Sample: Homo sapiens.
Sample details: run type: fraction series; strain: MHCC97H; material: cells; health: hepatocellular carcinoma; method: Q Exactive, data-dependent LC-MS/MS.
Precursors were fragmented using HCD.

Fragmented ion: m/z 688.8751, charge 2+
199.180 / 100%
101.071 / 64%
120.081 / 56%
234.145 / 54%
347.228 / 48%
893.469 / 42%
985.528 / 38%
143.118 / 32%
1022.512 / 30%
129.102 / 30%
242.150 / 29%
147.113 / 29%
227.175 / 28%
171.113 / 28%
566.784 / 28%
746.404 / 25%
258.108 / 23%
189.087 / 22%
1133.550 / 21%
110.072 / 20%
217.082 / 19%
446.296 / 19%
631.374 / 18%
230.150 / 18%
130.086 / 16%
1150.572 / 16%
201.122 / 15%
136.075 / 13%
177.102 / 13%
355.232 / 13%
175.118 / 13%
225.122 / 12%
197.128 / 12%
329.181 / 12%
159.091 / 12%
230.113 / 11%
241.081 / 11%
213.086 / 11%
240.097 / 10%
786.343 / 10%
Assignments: [(147.113, "y(1)"), (234.145, "y(2)"), (347.228, "y(3)"), (446.296, "y(4)"), (631.374, "y(6)"), (746.404, "y(7)"), (893.469, "y(8)"), (1022.512, "y(9)"), (1150.572, "y(10)"), (227.175, "b(2)"), (355.232, "b(3)"), (129.102, "y(1)-H2O"), (130.086, "y(1)-NH3"), (1133.550, "y(10)-NH3"), (566.784, "y(10)-H2O^2"), (199.180, "a(2)"), (143.118, "AV-CO internal"), (171.113, "AV internal"), (201.122, "LS internal"), (230.113, "QE-CO internal"), (240.097, "QE-H2O internal"), (242.150, "LQ internal"), (258.108, "QE internal"), (101.071, "Q immonium"), (120.081, "F immonium")]
Peptide: LLQEFDNAVLSK (very high)
PTMs: none; Elemental formula: C62H101N15O20; Mass error: +0.7 ppm; Organism: Homo sapiens